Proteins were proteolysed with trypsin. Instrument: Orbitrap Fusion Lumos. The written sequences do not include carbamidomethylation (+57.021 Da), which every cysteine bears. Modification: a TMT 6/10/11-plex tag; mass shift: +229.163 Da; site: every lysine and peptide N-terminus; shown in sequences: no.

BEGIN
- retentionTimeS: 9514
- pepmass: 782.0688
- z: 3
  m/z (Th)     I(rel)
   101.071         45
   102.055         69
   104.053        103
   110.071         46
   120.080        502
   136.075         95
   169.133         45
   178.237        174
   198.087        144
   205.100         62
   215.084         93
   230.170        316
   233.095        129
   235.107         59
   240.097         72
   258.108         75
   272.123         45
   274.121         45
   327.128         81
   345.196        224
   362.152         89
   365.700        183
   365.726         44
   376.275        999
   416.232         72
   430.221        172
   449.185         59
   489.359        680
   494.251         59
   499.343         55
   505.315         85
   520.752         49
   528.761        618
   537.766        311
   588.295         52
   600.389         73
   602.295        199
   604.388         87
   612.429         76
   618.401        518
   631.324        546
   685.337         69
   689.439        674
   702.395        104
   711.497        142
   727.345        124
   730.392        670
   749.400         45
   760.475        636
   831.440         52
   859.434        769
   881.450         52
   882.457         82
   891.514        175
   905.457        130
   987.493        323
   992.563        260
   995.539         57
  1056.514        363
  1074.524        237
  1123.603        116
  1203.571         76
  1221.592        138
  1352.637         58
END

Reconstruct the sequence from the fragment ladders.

The precursor at m/z 782.0688 with charge 3+ has a neutral mass of 2343.185 Da.

y series, reading in from the C-terminus, initial value water plus a proton (19.018):
y1 376.275: +357.257 = K(+229.16)
y2 489.359: +113.084 = L/I
y3 618.401: +129.042 = E
y4 689.439: +71.038 = A
y5 760.475: +71.036 = A
y6 891.514: +131.039 = M
y7 992.563: +101.049 = T
y8 1123.603: +131.040 = M
Spacing between the final y ion and MH+: 1220.59 = an unread stretch

Reading the b ions from the N-terminus, with a proton (1.007) as the start:
b1 345.196: +344.189 = perhaps D, after taking off the terminal +229.16
b2 416.232: +71.036 = A
b4 631.324: +215.092 = a gap (could be N + T, or Q + S, in either order)
b5 730.392: +99.068 = V
b6 859.434: +129.042 = E
b7 987.493: +128.059 = Q
b8 1074.524: +87.031 = S
b9 1221.592: +147.068 = F
b10 1352.637: +131.045 = M

Putting the steps together: <344.189>A<215.092>VEQSFMTMAAELK. This is not a full sequence. Leu and Ile weigh the same, so both are written L.

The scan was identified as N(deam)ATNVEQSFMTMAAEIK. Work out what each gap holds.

344.189 Da is (tmt)-N(deam), whose residues add up to 344.190.
215.092 Da is TN, whose residues add up to 215.091.
Its calculated mass is 2343.186 Da, and the precursor gives 2343.185.

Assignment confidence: 99%
Peak assignments: 101.071 -> imm. Q; 102.055 -> imm. E; 104.053 -> imm. M; 120.080 -> imm. F; 205.100 -> int MT-28; 215.084 -> int MT-18; 230.170 -> tag ion; 233.095 -> int MT; 235.107 -> int SF; 240.097 -> int EQ-18; 258.108 -> int EQ; 272.123 -> int AAE; 274.121 -> int MAA; 345.196 -> b1; 376.275 -> y1; 416.232 -> b2; 489.359 -> y2; 600.389 -> y3-18; 618.401 -> y3; 631.324 -> b4; 689.439 -> y4; 702.395 -> a5; 730.392 -> b5; 760.475 -> y5; 831.440 -> a6; 859.434 -> b6; 891.514 -> y6; 905.457 -> y14-18^2+; 987.493 -> b7; 992.563 -> y7; 1056.514 -> b8-18; 1074.524 -> b8; 1123.603 -> y8; 1203.571 -> b9-18; 1221.592 -> b9; 1352.637 -> b10